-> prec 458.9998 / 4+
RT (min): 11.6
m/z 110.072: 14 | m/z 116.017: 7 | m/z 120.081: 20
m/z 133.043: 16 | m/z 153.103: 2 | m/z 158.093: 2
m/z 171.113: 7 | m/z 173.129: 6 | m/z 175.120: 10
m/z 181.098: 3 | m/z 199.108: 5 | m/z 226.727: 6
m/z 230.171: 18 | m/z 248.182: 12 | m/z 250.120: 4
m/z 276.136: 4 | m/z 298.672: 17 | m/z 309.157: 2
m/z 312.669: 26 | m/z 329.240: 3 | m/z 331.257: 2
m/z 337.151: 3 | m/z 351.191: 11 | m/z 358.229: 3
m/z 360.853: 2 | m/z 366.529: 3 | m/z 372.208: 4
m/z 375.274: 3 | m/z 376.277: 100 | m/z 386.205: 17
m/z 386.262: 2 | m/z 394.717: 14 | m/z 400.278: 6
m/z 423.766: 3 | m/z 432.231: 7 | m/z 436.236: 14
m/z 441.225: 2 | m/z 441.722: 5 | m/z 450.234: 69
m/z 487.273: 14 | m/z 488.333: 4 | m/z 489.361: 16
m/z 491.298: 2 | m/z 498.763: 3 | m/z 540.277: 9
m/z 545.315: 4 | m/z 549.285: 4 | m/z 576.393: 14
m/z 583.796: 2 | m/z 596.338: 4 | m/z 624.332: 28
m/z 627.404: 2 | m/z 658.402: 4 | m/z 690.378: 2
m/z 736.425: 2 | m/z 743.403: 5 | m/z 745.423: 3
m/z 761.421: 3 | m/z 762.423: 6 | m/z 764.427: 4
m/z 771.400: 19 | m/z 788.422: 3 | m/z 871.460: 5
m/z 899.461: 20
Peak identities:
- 376.28: y1+ +K[+229.1629]
- 489.36: y2+ +I
- 576.39: y3+ +S
- 736.43: y4+ +C[+57.0215]
- 358.23: b1+ +[+229.1629]-Q
- 487.27: b2+ +E
- 624.33: b3+ +H
- 312.67: b3++
- 771.40: b4+ +F
- 386.21: b4++
- 899.46: b5+ +Q
- 450.23: b5++
- 498.76: b6++ +P
- 549.29: b7++ +T
- 441.23: b5-H2O++
- 441.72: b5-NH3++
- 540.28: b7-H2O++
- 596.34: a3+
- 743.40: a4+
- 871.46: a5+
- 171.11: internal-PT-CO
- 181.10: internal-PT-H2O
- 199.11: internal-PT
- 276.14: internal-FQ
- 110.07: imm(H)
- 120.08: imm(F)
- 133.04: imm(C(cam))
- 230.17: intact tag
Likeliest peptide: [+229.1629]-QEHFQPTC[+57.0215]SIK[+229.1629] (0.90)
Molecular formula: C75[13C]8H131N19[15N]2O23S | Calculated mass: 1831.9656 Da | Precursor error: +2.4 ppm | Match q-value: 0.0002 | Neutral mass: 1831.970 Da | Order not shown by the fragments: none

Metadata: Biological source: Arabidopsis thaliana. Experimental condition: material: whole seedlings. Enzymatic digestion was performed using trypsin. MS/MS on Q Exactive, fragmentation by HCD.